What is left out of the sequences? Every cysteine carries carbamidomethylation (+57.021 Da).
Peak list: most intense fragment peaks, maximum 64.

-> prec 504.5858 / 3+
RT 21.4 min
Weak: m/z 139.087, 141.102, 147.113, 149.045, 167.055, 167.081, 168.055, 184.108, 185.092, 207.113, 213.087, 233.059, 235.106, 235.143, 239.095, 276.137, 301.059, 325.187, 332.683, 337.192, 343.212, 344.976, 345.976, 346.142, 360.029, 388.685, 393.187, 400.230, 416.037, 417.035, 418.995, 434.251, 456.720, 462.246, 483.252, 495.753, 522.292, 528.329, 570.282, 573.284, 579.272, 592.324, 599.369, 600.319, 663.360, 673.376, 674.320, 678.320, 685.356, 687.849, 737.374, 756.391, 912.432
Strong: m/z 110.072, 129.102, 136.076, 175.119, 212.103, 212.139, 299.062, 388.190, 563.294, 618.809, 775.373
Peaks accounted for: 175.119 y1; 343.212 y3; 400.230 y4; 563.294 y5; 678.320 y6; 775.373 y7; 388.190 y7^2+; 912.432 y8; 456.720 y8^2+; 570.282 y10^2+; 618.809 y11^2+; 276.137 b2; 600.319 b5; 737.374 b6; 212.139 b2-CH4SO; 673.376 b6-CH4SO; 483.252 parent-CH4SO^3+; 184.108 internal PN-CO; 185.092 internal PD-CO; 212.103 internal PN; 213.087 internal PD; 325.187 internal PNI; 462.246 internal PNIH; 110.072 H immonium; 136.076 Y immonium
Sequences that fit:
1) M(ox)KPNIHPDYGPAR: almost certain, 99%
Modified residues: oxidation on M1 | Elemental formula: C66H102N20O19S | Monoisotopic mass: 1510.7351 Da | Precursor error: +0.3 ppm | Share of listed intensity explained: 62% | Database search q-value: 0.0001 | Species: Moorella thermoacetica | Neutral mass: 1510.736 Da | Order not shown by the fragments: M1-K2, N4-I5, P11-A12

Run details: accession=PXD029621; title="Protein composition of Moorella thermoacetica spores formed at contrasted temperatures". The sample was sourced from Moorella thermoacetica ATCC 39073. Sample details: strain: ATCC 39073; material: spores; treatment: sporulation at 55 °C; medium: meat liver agar; extract: total spore protein extract. Peptides were produced with trypsin as the protease. Fragmentation by HCD; spectra measured on Exactive Plus.